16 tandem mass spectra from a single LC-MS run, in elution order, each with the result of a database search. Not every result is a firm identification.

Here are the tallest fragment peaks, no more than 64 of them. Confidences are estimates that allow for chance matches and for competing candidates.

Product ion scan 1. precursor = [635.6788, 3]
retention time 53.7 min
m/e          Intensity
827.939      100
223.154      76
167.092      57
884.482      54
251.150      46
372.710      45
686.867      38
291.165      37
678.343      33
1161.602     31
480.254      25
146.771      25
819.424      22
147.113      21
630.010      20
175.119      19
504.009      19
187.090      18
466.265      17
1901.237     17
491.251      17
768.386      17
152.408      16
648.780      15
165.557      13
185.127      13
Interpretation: HISLVH(cam)SQVSLNIEGSK (strong)
Calculated mass: 1904.0116 Da
Bond coverage: 8 of 16
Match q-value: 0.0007
Residues whose order the peaks leave open: S3-V5, S7-Q8, V9-N12, I13-E14, G15-S16
Peak annotations:
147.113: y1
223.154: a2
251.150: b2
291.165: y3
372.710: b6²⁺
480.254: b8²⁺
678.343: y12²⁺
686.867: b12²⁺
819.424: y15-NH3²⁺
827.939: y15²⁺
884.482: y16²⁺
1161.602: y11

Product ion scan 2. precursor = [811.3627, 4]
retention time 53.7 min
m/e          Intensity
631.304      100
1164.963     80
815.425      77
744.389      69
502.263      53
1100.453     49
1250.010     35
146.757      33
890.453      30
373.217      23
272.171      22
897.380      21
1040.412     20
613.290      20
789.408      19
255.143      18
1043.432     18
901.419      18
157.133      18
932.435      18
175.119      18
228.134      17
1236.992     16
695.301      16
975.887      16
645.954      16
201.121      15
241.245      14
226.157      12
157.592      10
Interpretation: (cam)-YSLQEDQHQPQHEDYEDEVAIEETPR (very weak); else YSLQEDQH(cam)QPQHEDYEDEVAIEETPR (very weak); else YSLQEDQHQPQH(cam)EDYEDEVAIEETPR (very weak)
Peak annotations for the first candidate:
175.119: y1
201.121: int SL
255.143: y2-NH3
272.171: y2
373.217: y3
502.263: y4
613.290: y5-H2O
631.304: y5
744.389: y6
815.425: y7
1100.453: b17²⁺
1164.963: b18²⁺
1250.010: b20²⁺

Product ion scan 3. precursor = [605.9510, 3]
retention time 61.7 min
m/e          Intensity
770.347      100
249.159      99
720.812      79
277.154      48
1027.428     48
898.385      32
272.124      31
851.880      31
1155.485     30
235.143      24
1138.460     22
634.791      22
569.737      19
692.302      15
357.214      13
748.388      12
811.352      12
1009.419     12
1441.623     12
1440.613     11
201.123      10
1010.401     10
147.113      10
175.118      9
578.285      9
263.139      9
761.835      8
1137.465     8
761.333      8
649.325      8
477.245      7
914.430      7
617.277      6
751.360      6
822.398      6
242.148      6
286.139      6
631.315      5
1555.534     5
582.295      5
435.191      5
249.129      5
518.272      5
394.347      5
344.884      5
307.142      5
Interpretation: IYVGDIQESFH(cam)YC(cam)K (moderate)
Peak annotations:
147.113: y1
235.143: int YV-CO
242.148: int IQ
249.159: a2
263.139: int YV
272.124: int VGD
277.154: b2
286.139: int GDI
307.142: y2
569.737: y8-NH3²⁺
634.791: y9²⁺
692.302: y10²⁺
720.812: y11²⁺
761.835: y12-NH3²⁺
770.347: y12²⁺
811.352: y5
851.880: y13²⁺
898.385: y6
1009.419: y7-H2O
1010.401: y7-NH3
1027.428: y7
1137.465: y8-H2O
1138.460: y8-NH3
1155.485: y8
1440.613: y11
1441.623: y11 13C

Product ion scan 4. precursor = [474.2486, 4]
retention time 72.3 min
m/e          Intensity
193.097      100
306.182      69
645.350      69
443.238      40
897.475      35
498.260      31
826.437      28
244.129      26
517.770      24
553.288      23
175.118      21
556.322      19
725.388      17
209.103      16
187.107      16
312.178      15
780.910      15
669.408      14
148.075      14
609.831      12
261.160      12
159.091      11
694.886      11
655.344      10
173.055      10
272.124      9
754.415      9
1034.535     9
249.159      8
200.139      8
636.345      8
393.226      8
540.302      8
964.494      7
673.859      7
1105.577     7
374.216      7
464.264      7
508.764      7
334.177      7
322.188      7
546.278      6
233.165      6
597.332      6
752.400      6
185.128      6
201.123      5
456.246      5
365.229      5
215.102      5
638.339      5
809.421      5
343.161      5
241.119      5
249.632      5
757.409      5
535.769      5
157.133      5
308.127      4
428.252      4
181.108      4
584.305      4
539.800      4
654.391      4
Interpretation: (cam)-YLGDVAIAHATGAVWHR (weak); else YLGD(cam)VAIAHATGAVWHR (very weak)
Peak annotations for the first candidate:
157.133: int AI-CO
159.091: immonium W
173.055: int GD
175.118: y1
181.108: int AH-CO
185.128: int AI
187.107: int DV-CO
193.097: a1
209.103: int AH
215.102: int DV
241.119: y3-NH3²⁺
249.632: y3²⁺
272.124: int GDV
306.182: a2
312.178: y2
322.188: int IAH
334.177: b2
343.161: int GDVA
393.226: int AIAH
498.260: y3
508.764: y9-H2O²⁺
517.770: y9²⁺
553.288: y10²⁺
597.332: y4
609.831: y11²⁺
636.345: y12-H2O²⁺
645.350: y12²⁺
694.886: y13²⁺
725.388: y6
752.400: y14²⁺
780.910: y15²⁺
826.437: y7
897.475: y8
1034.535: y9
1105.577: y10

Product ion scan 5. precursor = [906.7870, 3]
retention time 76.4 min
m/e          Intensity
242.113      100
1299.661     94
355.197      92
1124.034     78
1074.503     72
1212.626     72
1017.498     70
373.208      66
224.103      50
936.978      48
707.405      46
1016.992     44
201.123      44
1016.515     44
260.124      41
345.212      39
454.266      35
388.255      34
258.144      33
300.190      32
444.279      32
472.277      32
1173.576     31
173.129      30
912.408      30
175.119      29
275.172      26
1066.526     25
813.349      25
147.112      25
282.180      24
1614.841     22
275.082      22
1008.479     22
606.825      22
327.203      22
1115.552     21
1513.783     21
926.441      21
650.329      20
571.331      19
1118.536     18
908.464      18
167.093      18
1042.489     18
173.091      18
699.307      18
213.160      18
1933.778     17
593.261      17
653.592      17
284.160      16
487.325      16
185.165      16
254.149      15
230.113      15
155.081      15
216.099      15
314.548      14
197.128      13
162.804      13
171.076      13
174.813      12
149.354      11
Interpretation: ATSLVVDC(cam)GGGSTTISPVH(cam)DGYVLQK (moderate); else ATSLVVDC(cam)GGGSTTISPVHD(cam)GYVLQK (very weak)
Peak annotations for the first candidate:
147.112: y1
155.081: b2-H2O
173.091: b2
173.129: int SL-CO
185.165: int LV-CO
197.128: int PV
201.123: int SL
213.160: int LV
242.113: b3-H2O
258.144: y2-NH3
260.124: b3
275.082: int C(cam)GG
275.172: y2
282.180: int SLV-H2O
284.160: int SPV
300.190: int SLV
345.212: a4
355.197: b4-H2O
373.208: b4
388.255: y3
444.279: a5
454.266: b5-H2O
472.277: b5
487.325: y4
606.825: y10²⁺
650.329: y11²⁺
707.405: y6
908.464: y17²⁺
936.978: y18²⁺
1008.479: y19-NH3²⁺
1016.515: y8
1016.992: y19²⁺
1017.498: y19²⁺ 13C
1074.503: y20²⁺
1124.034: y21²⁺
1173.576: y22²⁺
1212.626: y10
1299.661: y11
1513.783: y13
1614.841: y14

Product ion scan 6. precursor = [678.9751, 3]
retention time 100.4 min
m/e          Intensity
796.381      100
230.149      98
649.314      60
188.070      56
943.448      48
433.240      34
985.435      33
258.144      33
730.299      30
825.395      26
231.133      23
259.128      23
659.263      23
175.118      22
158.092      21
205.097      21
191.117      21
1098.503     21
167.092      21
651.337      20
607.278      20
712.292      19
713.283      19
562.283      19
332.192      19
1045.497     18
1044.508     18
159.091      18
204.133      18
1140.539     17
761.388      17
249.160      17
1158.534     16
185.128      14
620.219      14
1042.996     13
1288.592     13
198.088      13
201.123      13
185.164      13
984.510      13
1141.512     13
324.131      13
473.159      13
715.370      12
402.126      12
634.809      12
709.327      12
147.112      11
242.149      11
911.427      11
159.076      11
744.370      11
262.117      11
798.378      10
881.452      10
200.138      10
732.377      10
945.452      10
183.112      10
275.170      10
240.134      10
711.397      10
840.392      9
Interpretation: (cam)-TVGGGDDAFNTFFSETGAGK (weak); else TVGGGD(cam)DAFNTFFSETGAGK (very weak); else TVGGGDD(cam)AFNTFFSETGAGK (very weak)
Peak annotations for the first candidate:
147.112: y1
159.076: b1
204.133: y2
230.149: a2
240.134: b2-H2O
258.144: b2
262.117: int FN
275.170: y3
332.192: y4
433.240: y5
562.283: y6
649.314: y7
659.263: b7
712.292: b8-H2O
730.299: b8
796.381: y8
943.448: y9
1044.508: y10
1140.539: y11-H2O
1141.512: y11-NH3
1158.534: y11
1288.592: y12-NH3

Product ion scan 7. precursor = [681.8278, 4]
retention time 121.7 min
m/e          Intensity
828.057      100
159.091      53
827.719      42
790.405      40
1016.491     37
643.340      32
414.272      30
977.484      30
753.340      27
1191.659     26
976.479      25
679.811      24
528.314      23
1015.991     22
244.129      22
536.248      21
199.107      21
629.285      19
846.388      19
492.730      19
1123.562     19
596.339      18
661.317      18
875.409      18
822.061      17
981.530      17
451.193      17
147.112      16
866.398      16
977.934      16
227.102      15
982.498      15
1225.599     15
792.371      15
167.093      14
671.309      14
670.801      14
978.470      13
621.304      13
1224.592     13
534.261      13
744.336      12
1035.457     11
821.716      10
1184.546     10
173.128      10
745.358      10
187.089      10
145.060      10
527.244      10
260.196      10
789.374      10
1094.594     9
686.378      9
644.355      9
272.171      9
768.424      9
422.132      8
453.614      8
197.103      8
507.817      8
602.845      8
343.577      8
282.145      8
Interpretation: SGVPESHPLEH(cam)SWTFWFDNPAVK (weak); else SGVPESHPLE(cam)HSWTFWFDNPAVK (very weak)
Peak annotations for the first candidate:
145.060: b2
147.112: y1
159.091: immonium W
244.129: b3
414.272: y4
451.193: int PESH
528.314: y5
643.340: y6
790.405: y7
792.371: b14-H2O²⁺
827.719: y20³⁺
828.057: y20³⁺ 13C
846.388: y13²⁺
976.479: y8
977.484: y8 13C
1015.991: y16²⁺
1016.491: y16²⁺ 13C
1123.562: y9
1224.592: y10
1225.599: y10 13C

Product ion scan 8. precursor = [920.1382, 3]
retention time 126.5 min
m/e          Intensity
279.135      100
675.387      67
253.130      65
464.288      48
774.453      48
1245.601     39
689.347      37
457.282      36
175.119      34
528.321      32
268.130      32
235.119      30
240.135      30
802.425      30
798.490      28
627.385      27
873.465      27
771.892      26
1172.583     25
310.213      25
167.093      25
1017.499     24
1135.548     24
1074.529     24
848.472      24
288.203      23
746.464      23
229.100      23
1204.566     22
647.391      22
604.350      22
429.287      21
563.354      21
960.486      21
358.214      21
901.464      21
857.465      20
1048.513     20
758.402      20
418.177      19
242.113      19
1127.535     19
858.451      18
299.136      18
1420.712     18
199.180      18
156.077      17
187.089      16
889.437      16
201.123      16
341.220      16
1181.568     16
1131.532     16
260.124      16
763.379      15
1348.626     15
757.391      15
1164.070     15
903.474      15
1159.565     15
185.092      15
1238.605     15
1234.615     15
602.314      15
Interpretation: LLNFQLSNTANPSLGNNSALSE(-h2o)SGLSK (very weak); else LLNFQLSNTANPSLGNNSALSES(-h2o)GLSK (very weak); else LLNFQLSNTANPSLGNNSALSESGLS(-h2o)K (very weak)
Peak annotations for the first candidate:
199.180: a2
341.220: b3
602.314: y6
689.347: y7
763.379: y16-NH3²⁺
771.892: y16²⁺
802.425: y8
873.465: y9
960.486: y10
1074.529: y11
1127.535: y23-NH3²⁺
1245.601: y13

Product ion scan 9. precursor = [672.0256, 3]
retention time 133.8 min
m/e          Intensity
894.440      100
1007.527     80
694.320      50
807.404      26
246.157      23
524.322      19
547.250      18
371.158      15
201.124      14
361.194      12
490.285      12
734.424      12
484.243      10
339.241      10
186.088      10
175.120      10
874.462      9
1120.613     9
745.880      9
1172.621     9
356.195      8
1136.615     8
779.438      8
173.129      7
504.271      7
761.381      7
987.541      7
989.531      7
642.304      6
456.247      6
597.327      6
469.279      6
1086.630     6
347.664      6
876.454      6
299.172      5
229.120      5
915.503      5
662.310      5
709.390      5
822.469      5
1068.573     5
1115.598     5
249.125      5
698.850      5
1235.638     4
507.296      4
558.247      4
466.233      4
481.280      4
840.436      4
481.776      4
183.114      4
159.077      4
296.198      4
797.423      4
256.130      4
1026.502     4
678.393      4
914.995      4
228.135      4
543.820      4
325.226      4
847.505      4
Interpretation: GQKPLPGTDIISLFE(cam)DAR (weak); else GQKPLPGTDIISLFED(cam)AR (very weak)
Peak annotations for the first candidate:
159.077: int GT
173.129: int IS-CO
175.120: y1
183.114: int IS-H2O
186.088: b2
201.124: int IS
229.120: int DI
246.157: y2
256.130: int PGT
339.241: int KPL
347.664: y5²⁺
371.158: int PGTD
484.243: int PGTDI
507.296: b5-NH3
524.322: b5
547.250: y4
597.327: int PGTDII
678.393: b7
694.320: y5
734.424: b14²⁺
745.880: y13²⁺
779.438: b8
807.404: y6
876.454: b9-H2O
894.440: y7
914.995: y16²⁺
915.503: y16²⁺ 13C
989.531: b10-H2O
1007.527: y8
1120.613: y9
1235.638: y10

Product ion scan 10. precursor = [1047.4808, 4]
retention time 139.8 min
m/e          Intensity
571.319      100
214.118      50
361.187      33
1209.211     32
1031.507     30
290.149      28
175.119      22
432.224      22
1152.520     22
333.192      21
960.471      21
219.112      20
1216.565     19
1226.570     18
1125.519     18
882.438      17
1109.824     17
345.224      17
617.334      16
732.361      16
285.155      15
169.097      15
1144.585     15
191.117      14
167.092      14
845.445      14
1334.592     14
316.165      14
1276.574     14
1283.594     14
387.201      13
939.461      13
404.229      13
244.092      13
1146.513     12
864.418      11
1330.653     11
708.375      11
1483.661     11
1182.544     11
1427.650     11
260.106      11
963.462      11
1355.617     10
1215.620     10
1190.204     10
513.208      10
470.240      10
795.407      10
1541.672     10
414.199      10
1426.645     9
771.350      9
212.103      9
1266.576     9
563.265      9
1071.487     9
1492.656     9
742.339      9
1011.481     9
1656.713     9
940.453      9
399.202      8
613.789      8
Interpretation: AAAFAMGLQDIDESVH(cam)VNAFSDALDDAETNESSHPEGIR (very weak)
Peak annotations:
175.119: y1
191.117: int AF-CO
214.118: b3
219.112: int AF
244.092: int QD
260.106: int AMG
285.155: int VNA
290.149: int AAF
333.192: a4
345.224: y3
361.187: b4
404.229: a5
414.199: int GLQD
432.224: b5
563.265: b6
571.319: y5
613.789: y11²⁺
708.375: y6
771.350: y14²⁺
795.407: y7
864.418: y8-H2O
882.438: y8
1011.481: y9
1125.519: y10
1226.570: y11
1334.592: y24²⁺
1355.617: y12
1426.645: y13
1427.650: y26²⁺
1483.661: y27-NH3²⁺
1541.672: y14
1656.713: y15

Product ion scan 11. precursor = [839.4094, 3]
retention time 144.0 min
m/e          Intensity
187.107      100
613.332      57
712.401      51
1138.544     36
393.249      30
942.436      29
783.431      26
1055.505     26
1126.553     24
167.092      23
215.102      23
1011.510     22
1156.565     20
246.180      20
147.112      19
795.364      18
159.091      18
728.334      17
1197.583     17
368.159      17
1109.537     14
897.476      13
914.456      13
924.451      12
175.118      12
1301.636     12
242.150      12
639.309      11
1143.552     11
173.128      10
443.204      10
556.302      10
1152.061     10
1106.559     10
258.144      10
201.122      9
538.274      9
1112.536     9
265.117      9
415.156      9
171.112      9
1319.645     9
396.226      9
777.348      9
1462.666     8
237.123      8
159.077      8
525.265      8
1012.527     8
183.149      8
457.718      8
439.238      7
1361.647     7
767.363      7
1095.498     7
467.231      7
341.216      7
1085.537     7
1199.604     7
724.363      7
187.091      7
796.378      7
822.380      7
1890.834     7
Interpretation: DVDGLTH(cam)FLTYADNNAVGYFVK (moderate); else DVD(cam)GLTHFLTYADNNAVGYFVK (very weak)
Peak annotations for the first candidate:
147.112: y1
171.112: int GL
187.107: a2
215.102: b2
237.123: int TY-CO
246.180: y2
265.117: int TY
368.159: int GYF
393.249: y3
415.156: int ADNN
443.204: int TH(cam)F
467.231: int VGYF
525.265: int FLTY
556.302: y4
613.332: y5
712.401: y6
767.363: a7
777.348: b7-H2O
783.431: y7
795.364: b7
897.476: y8
942.436: b8
1011.510: y9
1055.505: b9
1085.537: y19-NH3²⁺
1109.537: y10-NH3
1126.553: y10
1138.544: b10-H2O
1156.565: b10
1197.583: y11
1301.636: b11-H2O
1319.645: b11

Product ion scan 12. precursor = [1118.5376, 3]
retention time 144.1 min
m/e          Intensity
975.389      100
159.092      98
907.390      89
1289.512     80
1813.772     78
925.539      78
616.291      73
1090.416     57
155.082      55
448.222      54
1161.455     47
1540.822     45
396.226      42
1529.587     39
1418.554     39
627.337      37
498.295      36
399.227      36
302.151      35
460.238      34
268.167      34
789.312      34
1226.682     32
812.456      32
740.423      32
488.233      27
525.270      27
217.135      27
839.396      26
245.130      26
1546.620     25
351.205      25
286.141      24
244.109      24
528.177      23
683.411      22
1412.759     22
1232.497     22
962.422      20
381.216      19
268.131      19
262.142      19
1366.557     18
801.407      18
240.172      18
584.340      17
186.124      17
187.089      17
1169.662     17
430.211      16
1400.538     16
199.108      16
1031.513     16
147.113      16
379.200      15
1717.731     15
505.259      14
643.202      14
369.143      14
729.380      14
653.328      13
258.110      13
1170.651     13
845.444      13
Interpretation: GKPTSLVELPFGWQPGIQEGAADWDED(-h2o)WDK (very weak); else GKPTSLVELPFGWQPGIQEGAADWD(-h2o)EDWDK (very weak); else GKPTSLVELPFGWQPGIQEGAADWDE(-h2o)DWDK (very weak)
Peak annotations for the first candidate:
147.113: y1
155.082: int PG
159.092: immonium W
186.124: b2
199.108: int PT
217.135: int PF-CO
244.109: int GW
245.130: int PF
258.110: int QE
262.142: y2
268.131: int PTS-H2O
268.167: int PGI
286.141: int PTS
302.151: int PFG
396.226: int QPGI
399.227: int PTSL
430.211: y3-H2O
448.222: y3
488.233: int PFGW
498.295: int PTSLV
525.270: int PGIQE
528.177: int WDED(-h2o)
584.340: b6
616.291: int PFGWQ
627.337: int PTSLVE
683.411: b7
789.312: y6
812.456: b8
907.390: y16²⁺
925.539: b9
962.422: y17-H2O²⁺
975.389: y7
1090.416: y8
1161.455: y9
1169.662: b11
1226.682: b12
1232.497: y10
1289.512: y11
1400.538: y12-H2O
1412.759: b13
1418.554: y12
1529.587: y13-NH3
1540.822: b14
1546.620: y13
1813.772: y16

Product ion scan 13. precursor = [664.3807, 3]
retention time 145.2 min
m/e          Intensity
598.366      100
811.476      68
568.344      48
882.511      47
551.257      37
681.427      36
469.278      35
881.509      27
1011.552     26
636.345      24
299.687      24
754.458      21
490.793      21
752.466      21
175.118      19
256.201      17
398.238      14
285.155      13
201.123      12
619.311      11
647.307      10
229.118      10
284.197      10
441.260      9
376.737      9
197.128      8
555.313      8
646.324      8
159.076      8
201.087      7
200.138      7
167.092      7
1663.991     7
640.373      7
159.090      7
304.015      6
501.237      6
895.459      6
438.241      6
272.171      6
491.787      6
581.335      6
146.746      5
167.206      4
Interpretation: (cam)-LINAVIAEVEAGGVPALAAR (moderate)
Peak annotations:
175.118: y1
197.128: int VP
201.087: int AE
201.123: int EV-CO
229.118: int EV
256.201: a2
284.197: b2
285.155: int NAV
299.687: y6²⁺
398.238: b3
469.278: b4
568.344: b5
581.335: y6-NH3
598.366: y6
681.427: b6
752.466: b7
754.458: y8
811.476: y9
881.509: b8
882.511: y10
1011.552: y11

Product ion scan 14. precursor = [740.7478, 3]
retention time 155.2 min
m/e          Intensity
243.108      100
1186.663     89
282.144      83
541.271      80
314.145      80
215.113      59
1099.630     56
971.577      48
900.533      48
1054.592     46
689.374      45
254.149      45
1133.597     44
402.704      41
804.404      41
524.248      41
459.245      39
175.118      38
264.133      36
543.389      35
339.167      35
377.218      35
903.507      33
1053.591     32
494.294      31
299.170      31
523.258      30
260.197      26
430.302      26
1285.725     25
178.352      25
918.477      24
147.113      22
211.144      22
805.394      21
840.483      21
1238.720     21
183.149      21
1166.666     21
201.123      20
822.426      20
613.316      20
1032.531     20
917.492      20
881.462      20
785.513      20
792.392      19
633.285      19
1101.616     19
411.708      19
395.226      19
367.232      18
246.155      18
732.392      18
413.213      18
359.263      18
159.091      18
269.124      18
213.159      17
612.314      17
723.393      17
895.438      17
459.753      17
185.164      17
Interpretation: (cam)-QLGGQPPSIVSGAADEILAVLK (very weak)
Peak annotations:
147.113: y1
185.164: int IV-CO
201.123: int SI
213.159: int IV
243.108: int GGQ
260.197: y2
282.144: b2-NH3
299.170: b2
339.167: b3-NH3
359.263: y3
395.226: int PPSI
413.213: b4
430.302: y4
494.294: int PPSIV
523.258: b5-H2O
524.248: b5-NH3
541.271: b5
543.389: y5
785.513: y7
804.404: b8-H2O
805.394: b8-NH3
840.483: y17²⁺
900.533: y8
917.492: b9-H2O
918.477: b9-NH3
971.577: y9
1099.630: y11
1186.663: y12
1285.725: y13

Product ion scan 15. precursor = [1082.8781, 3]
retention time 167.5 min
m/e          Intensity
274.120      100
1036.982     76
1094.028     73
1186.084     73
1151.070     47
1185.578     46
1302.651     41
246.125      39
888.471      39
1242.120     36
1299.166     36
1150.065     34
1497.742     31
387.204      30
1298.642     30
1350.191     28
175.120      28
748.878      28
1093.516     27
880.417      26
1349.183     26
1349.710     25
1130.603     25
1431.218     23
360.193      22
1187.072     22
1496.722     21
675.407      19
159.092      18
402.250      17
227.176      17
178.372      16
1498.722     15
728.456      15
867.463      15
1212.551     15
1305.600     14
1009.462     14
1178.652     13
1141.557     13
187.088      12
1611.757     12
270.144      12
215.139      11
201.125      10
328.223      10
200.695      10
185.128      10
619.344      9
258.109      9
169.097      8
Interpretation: SWLYTLLALIGEQFDH(cam)GDEIC(cam)GAVVNIR (moderate)
Peak annotations:
159.092: immonium W
175.120: y1
185.128: int LA
215.139: int TL
227.176: int LL
246.125: a2
258.109: int EQ
274.120: b2
328.223: int TLL
387.204: b3
402.250: y3
748.878: y13²⁺
888.471: y8
1036.982: y18²⁺
1093.516: y19²⁺
1130.603: y10
1141.557: y20-NH3²⁺
1150.065: y20²⁺
1185.578: y21²⁺
1186.084: y21²⁺ 13C
1242.120: y22²⁺
1298.642: y23²⁺
1302.651: y12
1349.183: y24²⁺
1496.722: y13
1611.757: y14

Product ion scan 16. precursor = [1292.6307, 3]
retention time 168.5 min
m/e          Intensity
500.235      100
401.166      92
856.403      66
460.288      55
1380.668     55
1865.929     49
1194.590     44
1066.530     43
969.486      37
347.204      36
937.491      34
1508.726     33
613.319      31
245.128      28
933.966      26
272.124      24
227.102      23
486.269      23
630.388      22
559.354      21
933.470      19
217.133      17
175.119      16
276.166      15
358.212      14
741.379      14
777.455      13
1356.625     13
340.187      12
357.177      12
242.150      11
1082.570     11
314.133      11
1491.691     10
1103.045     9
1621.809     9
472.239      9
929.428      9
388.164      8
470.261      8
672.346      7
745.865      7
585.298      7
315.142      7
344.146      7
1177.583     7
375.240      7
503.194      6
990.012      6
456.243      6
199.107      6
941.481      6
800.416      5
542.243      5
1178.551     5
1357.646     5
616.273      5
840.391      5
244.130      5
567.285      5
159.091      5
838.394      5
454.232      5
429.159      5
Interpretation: (cam)-VDEVLQDLLNC(cam)LDSPELPFLQWQEC(cam)FAVLATR (weak)
Peak annotations:
159.091: immonium W
175.119: y1
199.107: int PE-CO
217.133: int PF-CO
227.102: int PE
242.150: int LQ
244.130: a2
245.128: int PF
272.124: b2
276.166: y2
314.133: int SPE
315.142: int QW
340.187: int PEL
344.146: int DEV
347.204: y3
357.177: int LQD
358.212: int LPF
388.164: int LNC(cam)
401.166: b3
429.159: int DSPE
456.243: int VLQD
460.288: y4
470.261: int EVLQ
472.239: a4
486.269: int PFLQ
500.235: b4
503.194: int NC(cam)LD
559.354: y5
613.319: b5
630.388: y6
672.346: int PFLQW
741.379: b6
745.865: y12-H2O²⁺
777.455: y7
838.394: b7-H2O
856.403: b7
933.470: y15²⁺
933.966: y15²⁺ 13C
937.491: y8
969.486: b8
990.012: y16²⁺
1066.530: y9
1082.570: b9
1194.590: y10
1380.668: y11
1491.691: y12-NH3
1508.726: y12
1621.809: y13
1865.929: y15

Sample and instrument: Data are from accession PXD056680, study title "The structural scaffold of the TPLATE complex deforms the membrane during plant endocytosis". Species sampled: Arabidopsis thaliana. The proteins were cleaved with trypsin.